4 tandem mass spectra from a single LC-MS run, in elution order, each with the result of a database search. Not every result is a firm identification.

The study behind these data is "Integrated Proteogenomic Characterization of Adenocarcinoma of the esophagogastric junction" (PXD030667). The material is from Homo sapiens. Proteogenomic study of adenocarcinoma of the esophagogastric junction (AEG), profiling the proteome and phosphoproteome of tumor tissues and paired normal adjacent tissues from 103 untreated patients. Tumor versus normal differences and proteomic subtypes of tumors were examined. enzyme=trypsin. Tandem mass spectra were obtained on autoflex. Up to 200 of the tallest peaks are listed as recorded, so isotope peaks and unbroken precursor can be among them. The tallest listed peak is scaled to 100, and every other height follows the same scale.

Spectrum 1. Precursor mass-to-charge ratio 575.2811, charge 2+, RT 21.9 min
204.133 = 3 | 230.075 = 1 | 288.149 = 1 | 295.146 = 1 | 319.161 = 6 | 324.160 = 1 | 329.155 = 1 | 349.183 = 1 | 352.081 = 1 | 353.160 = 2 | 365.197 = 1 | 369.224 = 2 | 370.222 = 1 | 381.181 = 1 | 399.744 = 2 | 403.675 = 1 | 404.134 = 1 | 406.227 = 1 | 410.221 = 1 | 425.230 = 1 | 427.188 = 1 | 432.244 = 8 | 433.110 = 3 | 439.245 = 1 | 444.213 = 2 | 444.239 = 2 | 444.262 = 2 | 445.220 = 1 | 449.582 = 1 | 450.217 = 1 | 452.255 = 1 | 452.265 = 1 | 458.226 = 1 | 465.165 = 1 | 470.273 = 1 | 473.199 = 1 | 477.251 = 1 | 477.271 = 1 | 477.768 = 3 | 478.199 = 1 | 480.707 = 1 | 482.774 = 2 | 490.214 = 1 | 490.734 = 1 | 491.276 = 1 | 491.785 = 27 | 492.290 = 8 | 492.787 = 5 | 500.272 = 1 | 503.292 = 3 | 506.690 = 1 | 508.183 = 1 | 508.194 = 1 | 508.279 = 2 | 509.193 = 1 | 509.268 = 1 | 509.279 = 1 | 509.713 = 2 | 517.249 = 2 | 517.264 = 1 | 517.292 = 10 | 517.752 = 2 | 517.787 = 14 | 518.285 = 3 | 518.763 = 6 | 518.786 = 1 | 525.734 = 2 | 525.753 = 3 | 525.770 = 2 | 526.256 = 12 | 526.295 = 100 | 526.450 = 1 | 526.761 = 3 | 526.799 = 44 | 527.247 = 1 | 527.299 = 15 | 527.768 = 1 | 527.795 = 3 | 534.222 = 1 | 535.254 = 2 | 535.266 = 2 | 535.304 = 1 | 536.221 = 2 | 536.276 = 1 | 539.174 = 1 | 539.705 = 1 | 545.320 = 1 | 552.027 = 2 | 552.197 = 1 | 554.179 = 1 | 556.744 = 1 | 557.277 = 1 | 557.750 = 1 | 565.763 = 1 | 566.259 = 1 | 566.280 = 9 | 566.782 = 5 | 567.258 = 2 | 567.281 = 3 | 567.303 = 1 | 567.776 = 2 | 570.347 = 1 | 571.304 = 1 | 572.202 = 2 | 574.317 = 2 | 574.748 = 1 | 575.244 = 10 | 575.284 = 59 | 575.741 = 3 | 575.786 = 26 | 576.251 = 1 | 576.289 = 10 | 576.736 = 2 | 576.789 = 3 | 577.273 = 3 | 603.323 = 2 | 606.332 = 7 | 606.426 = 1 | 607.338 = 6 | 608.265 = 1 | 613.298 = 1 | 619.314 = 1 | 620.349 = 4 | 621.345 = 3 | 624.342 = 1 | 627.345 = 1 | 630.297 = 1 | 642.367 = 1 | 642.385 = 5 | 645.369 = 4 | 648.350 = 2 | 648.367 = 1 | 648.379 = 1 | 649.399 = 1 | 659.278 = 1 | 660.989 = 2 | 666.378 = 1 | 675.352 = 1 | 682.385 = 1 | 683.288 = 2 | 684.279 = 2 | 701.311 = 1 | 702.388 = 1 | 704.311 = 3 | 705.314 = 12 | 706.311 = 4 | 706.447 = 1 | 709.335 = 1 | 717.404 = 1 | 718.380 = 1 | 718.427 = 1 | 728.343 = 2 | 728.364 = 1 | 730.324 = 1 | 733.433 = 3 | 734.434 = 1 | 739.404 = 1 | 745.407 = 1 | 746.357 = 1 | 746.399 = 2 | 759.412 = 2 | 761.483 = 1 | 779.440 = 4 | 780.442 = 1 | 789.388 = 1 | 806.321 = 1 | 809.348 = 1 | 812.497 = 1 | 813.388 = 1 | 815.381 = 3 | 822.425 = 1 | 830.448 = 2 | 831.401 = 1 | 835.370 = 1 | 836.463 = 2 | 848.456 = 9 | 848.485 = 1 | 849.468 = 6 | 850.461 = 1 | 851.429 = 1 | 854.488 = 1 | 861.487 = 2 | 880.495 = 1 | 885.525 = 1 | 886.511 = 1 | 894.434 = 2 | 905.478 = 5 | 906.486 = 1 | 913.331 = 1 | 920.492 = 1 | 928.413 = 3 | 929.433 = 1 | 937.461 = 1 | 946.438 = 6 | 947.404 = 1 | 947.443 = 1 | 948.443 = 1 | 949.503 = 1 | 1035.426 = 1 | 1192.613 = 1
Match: S(+79.97)PSRPILDGK
Probability: 98%
Precursor error: -9.9 ppm
Bonds covered: 8 of 9
Order not fixed by the main ion series: G9-K10
Matched peaks: 204.133 [y2], 319.161 [y3], 399.744 [y7^2+], 410.221 [b4-H3PO4], 432.244 [y4], 482.774 [y9-H2O^2+], 491.785 [y9^2+], 492.290 [y9^2+ 13C], 492.787 [y9^2+ 13C2], 508.194 [b4], 526.295 [parent-H3PO4^2+], 526.799 [parent-H3PO4^2+ 13C], 527.299 [parent-H3PO4^2+ 13C2], 527.795 [parent-H3PO4^2+ 13C3], 545.320 [y5], 566.280 [parent-H2O^2+], 566.782 [parent-H2O^2+ 13C], 567.281 [parent-H2O^2+ 13C2], 575.284 [parent^2+], 575.786 [parent^2+ 13C], 576.289 [parent^2+ 13C2], 576.789 [parent^2+ 13C3], 620.349 [b6-H3PO4], 642.385 [y6], 701.311 [b6-NH3], 733.433 [b7-H3PO4], 734.434 [b7-H3PO4 13C], 813.388 [b7-H2O], 831.401 [b7], 848.456 [b8-H3PO4], 885.525 [y8], 905.478 [b9-H3PO4], 906.486 [b9-H3PO4 13C], 928.413 [b8-H2O], 946.438 [b8], 947.443 [b8 13C], 948.443 [b8 13C2]

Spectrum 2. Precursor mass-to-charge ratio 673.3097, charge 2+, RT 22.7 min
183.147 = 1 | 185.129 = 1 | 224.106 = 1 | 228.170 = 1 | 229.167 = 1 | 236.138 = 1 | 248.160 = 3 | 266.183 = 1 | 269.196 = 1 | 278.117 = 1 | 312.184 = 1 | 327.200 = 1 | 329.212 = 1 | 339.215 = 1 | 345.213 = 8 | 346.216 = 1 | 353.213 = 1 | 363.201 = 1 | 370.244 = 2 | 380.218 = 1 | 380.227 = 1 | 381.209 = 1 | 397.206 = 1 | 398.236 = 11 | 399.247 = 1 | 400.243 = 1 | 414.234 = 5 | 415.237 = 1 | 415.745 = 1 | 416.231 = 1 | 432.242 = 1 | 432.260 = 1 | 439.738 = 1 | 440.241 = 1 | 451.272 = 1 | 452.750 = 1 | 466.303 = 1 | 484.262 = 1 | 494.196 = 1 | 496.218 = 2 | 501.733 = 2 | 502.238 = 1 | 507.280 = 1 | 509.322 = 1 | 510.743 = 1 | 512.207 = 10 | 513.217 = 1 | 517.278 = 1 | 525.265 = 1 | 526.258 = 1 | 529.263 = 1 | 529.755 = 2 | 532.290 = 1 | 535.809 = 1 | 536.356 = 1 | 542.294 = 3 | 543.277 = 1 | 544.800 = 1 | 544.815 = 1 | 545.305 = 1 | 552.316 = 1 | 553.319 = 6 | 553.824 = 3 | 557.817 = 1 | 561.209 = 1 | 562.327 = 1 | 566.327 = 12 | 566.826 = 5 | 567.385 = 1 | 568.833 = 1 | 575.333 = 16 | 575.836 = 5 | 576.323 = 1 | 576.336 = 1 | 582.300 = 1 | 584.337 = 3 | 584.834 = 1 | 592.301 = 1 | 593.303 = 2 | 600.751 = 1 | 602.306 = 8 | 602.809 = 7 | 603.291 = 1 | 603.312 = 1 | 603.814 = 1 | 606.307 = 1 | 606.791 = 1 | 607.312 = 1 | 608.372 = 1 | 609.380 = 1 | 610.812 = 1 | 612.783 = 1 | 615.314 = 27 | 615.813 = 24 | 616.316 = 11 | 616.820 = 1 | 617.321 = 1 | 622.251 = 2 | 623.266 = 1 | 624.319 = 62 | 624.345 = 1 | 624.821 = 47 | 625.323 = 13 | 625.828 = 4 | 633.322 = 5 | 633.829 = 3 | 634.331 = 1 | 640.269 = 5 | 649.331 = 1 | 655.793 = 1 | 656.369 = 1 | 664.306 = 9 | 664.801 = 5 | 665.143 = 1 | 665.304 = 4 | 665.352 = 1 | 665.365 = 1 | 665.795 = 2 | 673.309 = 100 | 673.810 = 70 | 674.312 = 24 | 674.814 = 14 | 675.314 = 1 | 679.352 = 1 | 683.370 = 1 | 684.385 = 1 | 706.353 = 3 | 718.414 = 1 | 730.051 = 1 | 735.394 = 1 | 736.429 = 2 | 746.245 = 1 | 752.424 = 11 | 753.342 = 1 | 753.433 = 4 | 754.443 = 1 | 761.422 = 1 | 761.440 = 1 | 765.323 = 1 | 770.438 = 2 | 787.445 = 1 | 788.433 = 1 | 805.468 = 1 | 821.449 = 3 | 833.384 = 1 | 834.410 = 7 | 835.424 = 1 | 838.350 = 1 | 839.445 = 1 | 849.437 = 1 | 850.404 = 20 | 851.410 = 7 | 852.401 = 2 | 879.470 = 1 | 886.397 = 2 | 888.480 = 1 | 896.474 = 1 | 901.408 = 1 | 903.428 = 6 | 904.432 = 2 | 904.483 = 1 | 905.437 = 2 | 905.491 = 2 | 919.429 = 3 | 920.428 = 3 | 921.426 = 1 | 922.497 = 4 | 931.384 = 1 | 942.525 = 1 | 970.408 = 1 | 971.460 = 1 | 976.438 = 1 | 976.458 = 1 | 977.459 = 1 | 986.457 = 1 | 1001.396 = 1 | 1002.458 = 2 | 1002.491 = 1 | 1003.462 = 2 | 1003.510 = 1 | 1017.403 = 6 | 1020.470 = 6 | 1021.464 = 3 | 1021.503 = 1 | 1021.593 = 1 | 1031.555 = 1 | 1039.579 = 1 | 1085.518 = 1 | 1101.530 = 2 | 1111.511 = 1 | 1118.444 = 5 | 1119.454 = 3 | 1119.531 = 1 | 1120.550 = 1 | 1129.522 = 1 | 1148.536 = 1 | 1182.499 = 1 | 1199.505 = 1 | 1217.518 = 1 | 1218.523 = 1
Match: KVTS(+79.97)PLQS(+79.97)PTK
Probability: 99%
Precursor error: -3.2 ppm
Bonds covered: 10 of 10
Order not fixed by the main ion series: none
Matched peaks: 228.170 [b2], 248.160 [y2], 327.200 [y3-H2O], 329.212 [b3], 345.213 [y3], 346.216 [y3 13C], 398.236 [b4-H3PO4], 414.234 [y4-H3PO4], 415.237 [y4-H3PO4 13C], 494.196 [y4-H2O], 496.218 [b4], 510.743 [y9-H3PO4^2+], 512.207 [y4], 542.294 [y5-H3PO4], 600.751 [y10-NH3^2+], 608.372 [b6-H3PO4], 622.251 [y5-H2O], 624.319 [parent-H3PO4^2+], 624.821 [parent-H3PO4^2+ 13C], 625.323 [parent-H3PO4^2+ 13C2], 625.828 [parent-H3PO4^2+ 13C3], 640.269 [y5], 664.306 [parent-H2O^2+], 673.309 [parent^2+], 673.810 [parent^2+ 13C], 674.312 [parent^2+ 13C2], 674.814 [parent^2+ 13C3], 706.353 [b6], 736.429 [b7-H3PO4], 752.424 [y7-H3PO4], 753.342 [y6], 753.433 [y7-H3PO4 13C], 754.443 [y7-H3PO4 13C2], 833.384 [y7-NH3], 834.410 [b7], 850.404 [y7], 851.410 [y7 13C], 903.428 [b8-H3PO4], 904.432 [b8-H3PO4 13C], 905.437 [b8-H3PO4 13C2], 919.429 [y8-H3PO4], 1001.396 [b8], 1017.403 [y8], 1020.470 [y9-H3PO4], 1021.464 [y9-H3PO4 13C], 1101.530 [b10-H3PO4], 1118.444 [y9], 1119.454 [y9 13C], 1119.531 [y10-H3PO4], 1199.505 [b10], 1217.518 [y10], 1218.523 [y10 13C]

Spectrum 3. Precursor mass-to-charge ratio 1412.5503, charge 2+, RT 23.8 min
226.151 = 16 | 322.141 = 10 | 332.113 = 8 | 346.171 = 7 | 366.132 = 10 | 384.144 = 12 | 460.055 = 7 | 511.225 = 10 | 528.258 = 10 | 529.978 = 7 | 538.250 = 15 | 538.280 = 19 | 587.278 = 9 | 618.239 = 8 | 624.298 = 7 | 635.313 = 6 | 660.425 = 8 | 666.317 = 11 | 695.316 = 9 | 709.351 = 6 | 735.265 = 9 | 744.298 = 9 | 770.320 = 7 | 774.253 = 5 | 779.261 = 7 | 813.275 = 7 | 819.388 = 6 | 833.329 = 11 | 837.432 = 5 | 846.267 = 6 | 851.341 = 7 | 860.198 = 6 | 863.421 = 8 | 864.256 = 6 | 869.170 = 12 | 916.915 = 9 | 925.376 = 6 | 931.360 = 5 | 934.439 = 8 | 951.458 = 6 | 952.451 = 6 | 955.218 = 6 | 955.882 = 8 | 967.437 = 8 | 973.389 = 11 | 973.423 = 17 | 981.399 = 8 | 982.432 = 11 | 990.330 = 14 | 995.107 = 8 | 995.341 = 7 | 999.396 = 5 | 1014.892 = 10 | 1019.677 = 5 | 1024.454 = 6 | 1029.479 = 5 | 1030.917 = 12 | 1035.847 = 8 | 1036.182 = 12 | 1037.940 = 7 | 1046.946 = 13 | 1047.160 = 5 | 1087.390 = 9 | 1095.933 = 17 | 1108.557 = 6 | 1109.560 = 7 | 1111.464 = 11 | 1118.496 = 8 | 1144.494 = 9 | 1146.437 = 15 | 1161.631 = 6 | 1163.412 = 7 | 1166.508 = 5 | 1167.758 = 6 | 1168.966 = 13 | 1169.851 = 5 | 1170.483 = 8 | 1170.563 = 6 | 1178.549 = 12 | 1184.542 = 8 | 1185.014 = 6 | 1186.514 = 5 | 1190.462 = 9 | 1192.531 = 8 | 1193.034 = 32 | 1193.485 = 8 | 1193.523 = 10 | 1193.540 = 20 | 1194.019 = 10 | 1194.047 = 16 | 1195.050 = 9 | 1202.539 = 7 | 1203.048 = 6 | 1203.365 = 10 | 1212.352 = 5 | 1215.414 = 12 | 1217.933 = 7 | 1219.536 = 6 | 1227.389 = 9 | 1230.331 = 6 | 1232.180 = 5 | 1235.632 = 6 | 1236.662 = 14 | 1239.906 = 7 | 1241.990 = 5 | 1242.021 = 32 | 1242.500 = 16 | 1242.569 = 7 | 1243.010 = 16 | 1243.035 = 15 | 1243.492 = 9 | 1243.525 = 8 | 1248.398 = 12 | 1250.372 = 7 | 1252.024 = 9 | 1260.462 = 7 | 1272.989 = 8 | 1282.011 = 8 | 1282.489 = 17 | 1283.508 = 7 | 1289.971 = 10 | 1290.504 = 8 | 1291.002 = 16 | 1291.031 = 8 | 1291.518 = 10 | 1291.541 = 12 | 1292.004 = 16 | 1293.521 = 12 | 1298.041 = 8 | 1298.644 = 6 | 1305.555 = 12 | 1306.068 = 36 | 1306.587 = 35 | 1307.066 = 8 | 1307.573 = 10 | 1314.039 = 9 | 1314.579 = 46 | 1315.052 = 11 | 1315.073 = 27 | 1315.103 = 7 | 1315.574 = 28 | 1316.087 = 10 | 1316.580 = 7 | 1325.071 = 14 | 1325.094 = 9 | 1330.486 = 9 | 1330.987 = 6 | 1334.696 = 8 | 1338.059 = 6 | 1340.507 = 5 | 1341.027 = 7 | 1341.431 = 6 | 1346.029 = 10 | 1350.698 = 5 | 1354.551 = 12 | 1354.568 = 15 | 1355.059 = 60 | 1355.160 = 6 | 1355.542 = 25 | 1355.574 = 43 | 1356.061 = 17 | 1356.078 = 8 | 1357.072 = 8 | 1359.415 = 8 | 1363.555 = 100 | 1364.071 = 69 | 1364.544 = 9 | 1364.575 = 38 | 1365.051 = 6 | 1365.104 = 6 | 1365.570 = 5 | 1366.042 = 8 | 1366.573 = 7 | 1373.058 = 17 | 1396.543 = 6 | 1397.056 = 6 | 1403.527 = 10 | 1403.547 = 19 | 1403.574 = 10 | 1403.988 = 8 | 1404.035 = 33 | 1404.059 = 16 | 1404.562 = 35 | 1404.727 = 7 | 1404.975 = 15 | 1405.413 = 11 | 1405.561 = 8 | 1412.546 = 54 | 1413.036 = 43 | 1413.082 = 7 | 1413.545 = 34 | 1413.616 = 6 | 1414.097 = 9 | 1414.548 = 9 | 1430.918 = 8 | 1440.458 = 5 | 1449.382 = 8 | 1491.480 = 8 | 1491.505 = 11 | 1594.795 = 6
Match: ENPPVEDS(+79.97)S(+79.97)DEDDKRNQGNLYDK
Probability: 60%
Lower-ranked matches: ENPPVEDS(+79.97)SDEDDKRNQGNLY(+79.97)DK (confidence 15%); ENPPVEDSS(+79.97)DEDDKRNQGNLY(+79.97)DK (confidence 15%)
Matched peaks (first sequence): 538.280 [y4], 635.313 [y5-NH3], 666.317 [b6], 709.351 [y6], 837.432 [y7], 934.439 [y8-NH3], 951.458 [y8], 973.389 [y16-H3PO4^2+], 1030.917 [y17-H3PO4^2+], 1193.485 [y20-H3PO4^2+], 1212.352 [b10-H2O], 1242.021 [y21-H3PO4^2+], 1242.500 [y20^2+], 1243.010 [y20^2+ 13C], 1272.989 [b21-H2O^2+], 1282.011 [b21^2+], 1282.489 [y21-NH3^2+], 1290.504 [b22-H3PO4^2+], 1291.002 [y21^2+], 1330.486 [b22-H2O^2+], 1330.987 [b22-H2O^2+ 13C], 1341.431 [b11-H2O], 1350.698 [y11], 1359.415 [b11], 1363.555 [parent-H3PO4^2+], 1403.547 [parent-H2O^2+], 1491.480 [b13-H3PO4]

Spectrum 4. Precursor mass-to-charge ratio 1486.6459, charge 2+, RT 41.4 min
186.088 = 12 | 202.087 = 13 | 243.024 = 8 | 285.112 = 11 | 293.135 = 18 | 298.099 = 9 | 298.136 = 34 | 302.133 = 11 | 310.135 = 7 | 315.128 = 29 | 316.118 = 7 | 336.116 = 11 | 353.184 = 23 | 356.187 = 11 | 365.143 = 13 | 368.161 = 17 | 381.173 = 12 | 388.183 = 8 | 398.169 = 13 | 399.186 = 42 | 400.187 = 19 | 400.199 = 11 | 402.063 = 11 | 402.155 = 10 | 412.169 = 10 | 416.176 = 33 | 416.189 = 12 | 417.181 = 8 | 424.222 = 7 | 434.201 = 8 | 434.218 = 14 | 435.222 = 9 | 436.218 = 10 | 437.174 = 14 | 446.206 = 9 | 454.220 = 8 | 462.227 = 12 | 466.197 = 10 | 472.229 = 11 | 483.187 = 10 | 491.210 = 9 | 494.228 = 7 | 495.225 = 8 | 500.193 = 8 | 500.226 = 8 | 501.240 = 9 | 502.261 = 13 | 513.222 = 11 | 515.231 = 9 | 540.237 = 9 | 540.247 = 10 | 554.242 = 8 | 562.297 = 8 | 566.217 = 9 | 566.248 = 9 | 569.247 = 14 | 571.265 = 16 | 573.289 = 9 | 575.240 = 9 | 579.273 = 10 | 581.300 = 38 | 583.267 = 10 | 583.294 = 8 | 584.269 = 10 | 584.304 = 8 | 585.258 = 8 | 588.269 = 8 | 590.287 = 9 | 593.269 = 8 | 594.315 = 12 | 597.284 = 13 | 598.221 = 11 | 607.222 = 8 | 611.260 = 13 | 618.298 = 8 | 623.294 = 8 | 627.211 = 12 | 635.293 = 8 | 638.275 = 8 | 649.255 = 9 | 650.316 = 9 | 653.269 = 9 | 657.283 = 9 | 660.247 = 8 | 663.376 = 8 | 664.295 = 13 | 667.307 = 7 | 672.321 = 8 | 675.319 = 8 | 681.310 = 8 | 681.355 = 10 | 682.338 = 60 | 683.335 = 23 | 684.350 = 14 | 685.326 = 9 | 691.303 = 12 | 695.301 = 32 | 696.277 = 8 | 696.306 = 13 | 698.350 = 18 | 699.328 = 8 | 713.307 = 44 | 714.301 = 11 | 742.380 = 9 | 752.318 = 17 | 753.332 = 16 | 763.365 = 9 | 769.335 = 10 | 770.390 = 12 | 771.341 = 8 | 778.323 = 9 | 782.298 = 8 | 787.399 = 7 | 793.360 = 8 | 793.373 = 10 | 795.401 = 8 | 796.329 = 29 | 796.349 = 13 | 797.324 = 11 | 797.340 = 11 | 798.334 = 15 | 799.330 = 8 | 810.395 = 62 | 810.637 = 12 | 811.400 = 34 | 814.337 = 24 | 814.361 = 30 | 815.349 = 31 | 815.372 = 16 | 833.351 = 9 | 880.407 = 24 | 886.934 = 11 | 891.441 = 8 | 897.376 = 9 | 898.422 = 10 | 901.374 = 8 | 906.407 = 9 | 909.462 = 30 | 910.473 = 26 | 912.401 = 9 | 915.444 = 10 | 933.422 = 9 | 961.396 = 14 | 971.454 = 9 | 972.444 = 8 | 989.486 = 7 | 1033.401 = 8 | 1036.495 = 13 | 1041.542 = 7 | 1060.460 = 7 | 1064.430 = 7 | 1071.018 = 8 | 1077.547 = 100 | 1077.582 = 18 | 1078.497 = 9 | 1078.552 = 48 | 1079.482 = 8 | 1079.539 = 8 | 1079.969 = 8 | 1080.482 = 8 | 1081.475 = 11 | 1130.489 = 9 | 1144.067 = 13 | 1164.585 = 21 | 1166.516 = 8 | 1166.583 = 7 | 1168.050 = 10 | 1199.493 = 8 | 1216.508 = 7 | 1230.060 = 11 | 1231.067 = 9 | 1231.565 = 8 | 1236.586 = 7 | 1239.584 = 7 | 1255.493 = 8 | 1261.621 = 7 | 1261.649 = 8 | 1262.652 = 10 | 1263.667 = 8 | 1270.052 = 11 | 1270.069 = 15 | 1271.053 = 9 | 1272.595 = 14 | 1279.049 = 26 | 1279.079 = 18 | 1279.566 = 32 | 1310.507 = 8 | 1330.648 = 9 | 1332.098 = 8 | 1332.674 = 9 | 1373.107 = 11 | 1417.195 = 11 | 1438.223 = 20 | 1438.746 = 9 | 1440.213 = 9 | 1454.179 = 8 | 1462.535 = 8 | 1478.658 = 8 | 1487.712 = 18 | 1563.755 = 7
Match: NAETPAETPTTAEAC(+57.02)S(+79.97)PSPAVQTFSEAK
Probability: 75%
Lower-ranked matches: NAETPAETPTTAEAC(+57.02)SPS(+79.97)PAVQTFSEAK (confidence 20%)
Matched peaks (first sequence): 186.088 [b2], 298.099 [b3-NH3], 298.136 [internal-PAE], 302.133 [internal-AET], 315.128 [b3], 388.183 [a4], 398.169 [b4-H2O], 399.186 [internal-AETP], 400.187 [internal-AETP 13C], 416.176 [b4], 417.181 [b4 13C], 434.218 [y4], 435.222 [y4 13C], 495.225 [b5-H2O], 513.222 [b5], 566.248 [b6-H2O], 571.265 [internal-PTTAEA], 597.284 [internal-PAETPT], 682.338 [y6], 683.335 [y6 13C], 695.301 [b7-H2O], 696.277 [b7-NH3], 696.306 [b7-H2O 13C], 713.307 [b7], 793.373 [y7-NH3], 796.349 [b8-H2O], 810.395 [y7], 811.400 [y7 13C], 814.361 [b8], 815.372 [b8 13C], 891.441 [y8-H2O], 909.462 [y8], 910.473 [y8 13C], 1077.547 [y10], 1078.552 [y10 13C], 1079.969 [y20^2+], 1130.489 [y21^2+], 1164.585 [y11], 1166.516 [b12-H2O], 1230.060 [y24-H3PO4^2+], 1261.649 [y12], 1262.652 [y12 13C], 1270.052 [y24-H2O^2+], 1279.049 [y24^2+], 1330.648 [y13-H3PO4]